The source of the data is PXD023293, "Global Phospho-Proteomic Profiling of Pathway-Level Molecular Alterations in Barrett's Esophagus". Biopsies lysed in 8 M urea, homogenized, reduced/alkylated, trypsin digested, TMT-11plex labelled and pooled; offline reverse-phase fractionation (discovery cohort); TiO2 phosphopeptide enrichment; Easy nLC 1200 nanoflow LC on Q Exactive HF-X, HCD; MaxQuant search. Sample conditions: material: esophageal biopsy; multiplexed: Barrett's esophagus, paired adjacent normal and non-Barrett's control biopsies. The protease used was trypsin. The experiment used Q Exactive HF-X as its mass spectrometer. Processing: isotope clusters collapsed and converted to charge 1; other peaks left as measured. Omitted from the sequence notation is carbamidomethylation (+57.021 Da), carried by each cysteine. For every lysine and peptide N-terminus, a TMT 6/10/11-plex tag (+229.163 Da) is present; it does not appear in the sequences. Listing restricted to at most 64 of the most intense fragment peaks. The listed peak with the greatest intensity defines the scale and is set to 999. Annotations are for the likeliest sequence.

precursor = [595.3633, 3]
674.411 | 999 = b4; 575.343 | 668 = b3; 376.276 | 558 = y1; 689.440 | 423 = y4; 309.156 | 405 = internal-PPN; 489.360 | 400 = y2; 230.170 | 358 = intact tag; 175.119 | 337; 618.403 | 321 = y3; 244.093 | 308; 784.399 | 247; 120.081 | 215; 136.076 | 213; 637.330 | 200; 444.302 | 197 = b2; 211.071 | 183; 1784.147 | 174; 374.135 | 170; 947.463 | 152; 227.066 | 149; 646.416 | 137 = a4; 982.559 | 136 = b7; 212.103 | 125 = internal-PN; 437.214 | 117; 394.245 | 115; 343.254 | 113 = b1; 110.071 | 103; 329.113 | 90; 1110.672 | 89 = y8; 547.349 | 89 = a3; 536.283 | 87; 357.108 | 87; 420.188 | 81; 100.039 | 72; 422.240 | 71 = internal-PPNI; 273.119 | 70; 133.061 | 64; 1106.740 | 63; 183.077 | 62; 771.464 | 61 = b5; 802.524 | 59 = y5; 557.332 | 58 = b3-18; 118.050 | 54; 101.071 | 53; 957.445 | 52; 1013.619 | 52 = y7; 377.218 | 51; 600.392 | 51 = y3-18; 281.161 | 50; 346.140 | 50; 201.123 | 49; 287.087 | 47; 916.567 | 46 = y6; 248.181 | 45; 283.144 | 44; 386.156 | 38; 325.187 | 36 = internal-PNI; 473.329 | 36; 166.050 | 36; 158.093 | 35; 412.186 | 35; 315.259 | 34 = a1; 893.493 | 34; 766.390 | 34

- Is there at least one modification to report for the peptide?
  No, none to report.

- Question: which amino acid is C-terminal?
  Lysine (K).

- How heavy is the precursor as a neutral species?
  The neutral mass is 1783.068 Da, from (m/z − 1.00728) × 3.

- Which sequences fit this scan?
  1. LTMVPPNIAELK (99%)

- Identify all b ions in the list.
  b1, b2, b3, b4, b5 and b7.

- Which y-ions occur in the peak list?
  y1, y2, y3, y4, y5, y6, y7 and y8.

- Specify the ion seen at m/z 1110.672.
  The m/z 1110.672 peak is y8, meaning the last 8 residues (PPNIAELK), charge 1+.